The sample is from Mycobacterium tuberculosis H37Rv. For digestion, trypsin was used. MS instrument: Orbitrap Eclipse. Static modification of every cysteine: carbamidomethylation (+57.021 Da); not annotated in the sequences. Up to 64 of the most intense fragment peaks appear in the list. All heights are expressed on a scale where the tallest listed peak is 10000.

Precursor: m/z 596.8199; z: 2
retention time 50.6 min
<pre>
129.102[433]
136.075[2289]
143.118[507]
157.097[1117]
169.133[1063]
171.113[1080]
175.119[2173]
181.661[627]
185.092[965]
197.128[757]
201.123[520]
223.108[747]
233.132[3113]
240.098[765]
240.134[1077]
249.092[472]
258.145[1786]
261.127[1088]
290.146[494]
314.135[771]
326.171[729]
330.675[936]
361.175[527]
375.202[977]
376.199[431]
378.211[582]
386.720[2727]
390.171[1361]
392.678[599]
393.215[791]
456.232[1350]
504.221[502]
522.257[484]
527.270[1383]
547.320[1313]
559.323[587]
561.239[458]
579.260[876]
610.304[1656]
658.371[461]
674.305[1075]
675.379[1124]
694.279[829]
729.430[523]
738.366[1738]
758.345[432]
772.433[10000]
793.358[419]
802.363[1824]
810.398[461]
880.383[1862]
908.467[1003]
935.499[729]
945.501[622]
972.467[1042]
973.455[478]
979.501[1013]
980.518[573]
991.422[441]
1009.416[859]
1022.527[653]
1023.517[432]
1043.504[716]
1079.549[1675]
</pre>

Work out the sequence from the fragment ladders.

Precursor at m/z 596.8199 and 2+, hence neutral mass 1191.625 Da.

y series, C-terminal end first, starting from the mass of water plus a proton (19.018):
y1 175.119: +156.101 = R
y? 547.320: +372.201 = unidentified residues
y? 675.379: +128.059 = Q
y? 772.433: +97.054 = P
y? 935.499: +163.066 = Y
y? 1022.527: +87.028 = S
y? 1079.549: +57.022 = G
Gap from the last y ion to MH+: 113.08 = L/I

b ions, from the N-terminus, starting at a proton (1.007):
b2 171.113: +170.106 = maybe A + V, or G + L/I; order not shown
b3 258.145: +87.032 = S

These steps get as far as LGSYPQ{372.201}R, leaving the gaps open. Read L as L or I.

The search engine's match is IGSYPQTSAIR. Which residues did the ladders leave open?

The gap of 372.201 is TSAI, calculated 372.201.
The peptide's calculated mass is 1191.625 Da.

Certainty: confident, 99%
Interpreted peaks: 136.075 = immonium Y; 143.118 = a2; 171.113 = b2; 175.119 = y1; 240.134 = b3-H2O; 258.145 = b3; 386.720 = y7^2+; 547.320 = y5; 675.379 = y6; 772.433 = y7; 935.499 = y8; 1022.527 = y9; 1079.549 = y10